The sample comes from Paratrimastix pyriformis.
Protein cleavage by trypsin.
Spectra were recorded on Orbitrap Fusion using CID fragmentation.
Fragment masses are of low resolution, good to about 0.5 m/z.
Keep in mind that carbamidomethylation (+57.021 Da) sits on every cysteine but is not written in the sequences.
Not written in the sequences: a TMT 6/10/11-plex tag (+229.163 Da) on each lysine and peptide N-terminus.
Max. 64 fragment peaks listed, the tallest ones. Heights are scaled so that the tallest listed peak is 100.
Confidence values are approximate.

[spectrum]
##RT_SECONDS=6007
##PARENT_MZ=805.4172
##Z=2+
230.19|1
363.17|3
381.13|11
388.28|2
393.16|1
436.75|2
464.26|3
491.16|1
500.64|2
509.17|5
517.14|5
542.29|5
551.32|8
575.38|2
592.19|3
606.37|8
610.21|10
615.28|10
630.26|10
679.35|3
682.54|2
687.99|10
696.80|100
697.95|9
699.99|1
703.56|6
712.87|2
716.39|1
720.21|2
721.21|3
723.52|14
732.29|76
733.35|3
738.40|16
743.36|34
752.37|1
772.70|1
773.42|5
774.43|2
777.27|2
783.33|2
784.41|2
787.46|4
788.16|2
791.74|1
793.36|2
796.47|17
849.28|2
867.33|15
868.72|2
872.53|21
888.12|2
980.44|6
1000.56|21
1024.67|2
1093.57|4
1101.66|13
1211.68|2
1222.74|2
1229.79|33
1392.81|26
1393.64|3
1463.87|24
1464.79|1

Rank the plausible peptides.
SAELLEQTQYAQ
Est. probability: 0.99

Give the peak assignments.
363.17 is y3-H2O, 381.13 is y3, 509.17 is y4, 517.14 is b3, 592.19 is y5-H2O, 610.21 is y5, 630.26 is b4, 721.21 is y6-NH3, 738.40 is y6, 743.36 is b5, 796.47 is prec-H2O++, 849.28 is y7-H2O, 867.33 is y7, 872.53 is b6, 980.44 is y8, 1000.56 is b7, 1093.57 is y9, 1101.66 is b8, 1229.79 is b9, 1392.81 is b10, 1393.64 is b10 isotope, 1463.87 is b11, 1464.79 is b11 isotope

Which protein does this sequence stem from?
Narbonolide/10-deoxymethynolide synthase PikA1 (PAPYR_8948, A0ABQ8U9J5), residues 1584 to 1595.

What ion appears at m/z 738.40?
m/z 738.40 is due to y6, that is, the last 6 residues (QTQYAQ), charge 1+.